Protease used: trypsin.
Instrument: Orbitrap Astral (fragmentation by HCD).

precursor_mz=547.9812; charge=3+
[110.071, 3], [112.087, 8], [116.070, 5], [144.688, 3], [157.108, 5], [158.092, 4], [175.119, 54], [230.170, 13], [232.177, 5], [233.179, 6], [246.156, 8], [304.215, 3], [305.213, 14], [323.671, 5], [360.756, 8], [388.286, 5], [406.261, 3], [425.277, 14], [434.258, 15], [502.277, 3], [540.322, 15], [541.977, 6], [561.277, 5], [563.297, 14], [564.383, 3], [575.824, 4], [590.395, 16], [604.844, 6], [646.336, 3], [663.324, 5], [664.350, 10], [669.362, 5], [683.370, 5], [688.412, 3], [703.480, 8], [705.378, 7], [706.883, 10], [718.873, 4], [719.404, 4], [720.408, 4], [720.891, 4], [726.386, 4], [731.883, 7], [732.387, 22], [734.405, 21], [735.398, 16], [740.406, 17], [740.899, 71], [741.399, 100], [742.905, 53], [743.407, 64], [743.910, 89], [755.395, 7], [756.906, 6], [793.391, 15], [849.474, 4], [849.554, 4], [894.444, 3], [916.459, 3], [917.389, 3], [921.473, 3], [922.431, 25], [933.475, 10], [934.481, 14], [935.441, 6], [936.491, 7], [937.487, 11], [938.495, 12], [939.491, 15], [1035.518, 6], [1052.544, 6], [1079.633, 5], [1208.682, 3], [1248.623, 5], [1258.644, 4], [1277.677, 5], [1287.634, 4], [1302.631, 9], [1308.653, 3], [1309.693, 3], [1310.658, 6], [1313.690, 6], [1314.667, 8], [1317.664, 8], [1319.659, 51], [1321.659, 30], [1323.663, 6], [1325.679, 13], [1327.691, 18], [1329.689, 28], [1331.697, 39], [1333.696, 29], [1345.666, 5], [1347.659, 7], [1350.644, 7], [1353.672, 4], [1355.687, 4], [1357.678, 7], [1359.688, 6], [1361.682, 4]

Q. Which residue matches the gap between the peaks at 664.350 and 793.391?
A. The gap equals 129.041 and corresponds to glutamate (E), which has a residue mass of 129.043.

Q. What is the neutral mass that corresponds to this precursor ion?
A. Evaluating 3 × (m/z − 1.00728) gives 1640.922 Da.

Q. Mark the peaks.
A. 112.087 [imm R-NH3], 157.108 [y1-H2O], 158.092 [y1-NH3], 175.119 [y1], 304.215 [y2²⁺], 305.213 [tag ion], 360.756 [y3²⁺], 406.261 [a1], 425.277 [y4²⁺], 434.258 [b1], 540.322 [y6²⁺], 541.977 [precursor-H2O³⁺], 563.297 [b2], 590.395 [y2-NH3], 604.844 [y7²⁺], 646.336 [b3-H2O], 664.350 [b3], 703.480 [y3-NH3], 734.405 [b7²⁺], 793.391 [b4], 849.554 [y4], 922.431 [b5], 1035.518 [b6], 1079.633 [y6], 1208.682 [y7]

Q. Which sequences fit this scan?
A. [TMTpro]-EETEELK[TMTpro]R
Probability correct: 99%
Next best: none in contention